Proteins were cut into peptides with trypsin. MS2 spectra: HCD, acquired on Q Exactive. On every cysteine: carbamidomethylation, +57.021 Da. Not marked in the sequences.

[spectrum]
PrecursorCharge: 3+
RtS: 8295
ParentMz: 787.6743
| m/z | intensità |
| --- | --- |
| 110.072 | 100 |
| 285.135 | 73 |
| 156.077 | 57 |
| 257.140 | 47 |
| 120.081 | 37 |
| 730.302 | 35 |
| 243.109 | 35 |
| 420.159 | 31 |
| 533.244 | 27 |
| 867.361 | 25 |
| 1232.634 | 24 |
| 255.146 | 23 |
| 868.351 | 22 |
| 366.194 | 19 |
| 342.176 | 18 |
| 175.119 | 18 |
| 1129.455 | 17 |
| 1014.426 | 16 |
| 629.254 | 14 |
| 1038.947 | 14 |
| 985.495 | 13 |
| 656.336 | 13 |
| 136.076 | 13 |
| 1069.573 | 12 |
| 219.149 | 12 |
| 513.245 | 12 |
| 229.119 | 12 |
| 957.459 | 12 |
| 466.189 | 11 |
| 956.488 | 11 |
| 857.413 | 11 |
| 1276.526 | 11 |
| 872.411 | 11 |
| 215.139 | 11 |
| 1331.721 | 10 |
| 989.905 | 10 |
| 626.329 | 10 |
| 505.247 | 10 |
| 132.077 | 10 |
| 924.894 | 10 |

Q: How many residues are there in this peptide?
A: 18 residues long.

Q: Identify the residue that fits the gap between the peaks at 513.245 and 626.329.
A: The distance between the peaks is 113.084, which fits the residue mass of leucine or isoleucine (L/I), 113.084.

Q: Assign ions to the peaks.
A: imm H (110.072) | b2 (285.135) | a2 (257.140) | imm F (120.081) | y5 (730.302) | y6 (867.361) | y13++ (868.351) | b3-H2O (366.194) | y1 (175.119) | y8 (1129.455) | y7 (1014.426) | y4 (629.254) | y16++ (1038.947) | imm Y (136.076) | b4 (513.245) | int VE (229.119) | y3 (466.189) | y9 (1276.526) | int IT (215.139) | b5 (626.329) | y14++ (924.894)

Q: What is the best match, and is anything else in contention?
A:
1. HFVEITDDQFDFHTYCMR - 99%

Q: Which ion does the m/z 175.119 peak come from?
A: At m/z 175.119: y1, corresponding to the last residue (R), charge 1+.

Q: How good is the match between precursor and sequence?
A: Error +0.9 ppm vs. calculated m/z 787.6736.

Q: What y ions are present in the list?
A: y1, y3, y4, y5, y6, y7, y8, y9, y13, y14 and y16.